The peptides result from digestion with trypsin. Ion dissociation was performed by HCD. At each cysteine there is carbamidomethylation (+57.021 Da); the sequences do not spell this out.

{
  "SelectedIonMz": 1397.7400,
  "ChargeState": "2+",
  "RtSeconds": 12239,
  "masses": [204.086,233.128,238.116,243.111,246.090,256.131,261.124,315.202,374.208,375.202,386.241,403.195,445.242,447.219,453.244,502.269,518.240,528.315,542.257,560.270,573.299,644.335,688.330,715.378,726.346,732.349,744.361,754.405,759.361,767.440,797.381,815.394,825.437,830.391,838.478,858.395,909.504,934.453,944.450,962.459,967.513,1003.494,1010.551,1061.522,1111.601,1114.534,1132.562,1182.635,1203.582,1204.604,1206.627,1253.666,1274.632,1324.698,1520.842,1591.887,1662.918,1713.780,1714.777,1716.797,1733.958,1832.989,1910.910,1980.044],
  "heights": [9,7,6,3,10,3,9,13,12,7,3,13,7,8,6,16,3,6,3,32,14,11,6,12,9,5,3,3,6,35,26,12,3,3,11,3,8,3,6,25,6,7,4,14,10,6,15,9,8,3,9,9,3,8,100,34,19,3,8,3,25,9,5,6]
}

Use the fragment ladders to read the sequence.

With a charge of 2+, the precursor at m/z 1397.7400 amounts to 2793.465 Da as a neutral molecule.

From the C-terminus, the y series, with water plus one proton (19.018) as its origin:
y 315.202: +296.184 = a gap, left open
y 386.241: +71.039 = A
y 528.315: +142.074 = tentatively A + A
y 767.440: +239.125 = a gap, left open
y 838.478: +71.038 = A
y 909.504: +71.026 = A
y 1010.551: +101.047 = T
y 1111.601: +101.050 = T
y 1182.635: +71.034 = A
y 1253.666: +71.031 = A
y 1324.698: +71.032 = A
y 1832.989: +508.291 = a gap, left open
From the end of the y ladder to the whole peptide (MH+): 961.48 = a gap, left open

b series, reading in from the N-terminus, initial value a proton (1.007):
b2 261.124: +260.117 = possibly L/I + M(+15.99), or P + Y (order not shown)
b3 374.208: +113.084 = L/I
b4 445.242: +71.034 = A
b5 560.270: +115.028 = D
b7 744.361: +184.091 = possibly P + S (order not shown)
b8 815.394: +71.033 = A
b9 962.459: +147.065 = F
b10 1061.522: +99.063 = V
b11 1132.562: +71.040 = A
b12 1203.582: +71.020 = A
b13 1274.632: +71.050 = A

b 1274.632 plus y 1324.698 differs from the neutral mass plus two protons by 196.15 = a gap, left open

So far the sequence reads [gap 260.117]LAD[gap 184.091]AFVAAA[gap 196.15]AAATTAA[gap 239.125][gap 142.074]A[gap 296.184], with masses in place of the unread parts. L stands for leucine or isoleucine, which have the same mass.

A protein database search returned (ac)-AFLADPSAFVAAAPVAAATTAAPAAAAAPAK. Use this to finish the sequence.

The gap of 260.117 is (ac)-AF, calculated 260.116.
The gap of 184.091 is PS, calculated 184.085.
The gap of 196.15 is PV, calculated 196.121.
The gap of 239.125 is PAA, calculated 239.127.
The gap of 142.074 is AA, calculated 142.074.
The gap of 296.184 is PAK, calculated 296.185.
The peptide's calculated mass is 2793.470 Da.

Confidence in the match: 99%
Peak assignments: a2 = 233.13 | internal PSA-H2O = 238.12 | b2-H2O = 243.11 | internal PSA = 256.13 | b2 = 261.12 | y3 = 315.20 | b3 = 374.21 | y4 = 386.24 | internal PSAF = 403.20 | b4 = 445.24 | internal FLAD = 447.22 | internal PAAAAA = 453.24 | y6 = 528.32 | b5-H2O = 542.26 | b5 = 560.27 | internal PSAFVA = 573.30 | b7-H2O = 726.35 | b7 = 744.36 | y9 = 767.44 | b8-H2O = 797.38 | b8 = 815.39 | y10 = 838.48 | y11 = 909.50 | b9-H2O = 944.45 | b9 = 962.46 | y12 = 1010.55 | b10 = 1061.52 | y13 = 1111.60 | b11 = 1132.56 | y14 = 1182.64 | b12 = 1203.58 | y15 = 1253.67 | b13 = 1274.63 | y16 = 1324.70 | y18 = 1520.84 | y19 = 1591.89 | y20 = 1662.92 | y21 = 1733.96 | y22 = 1832.99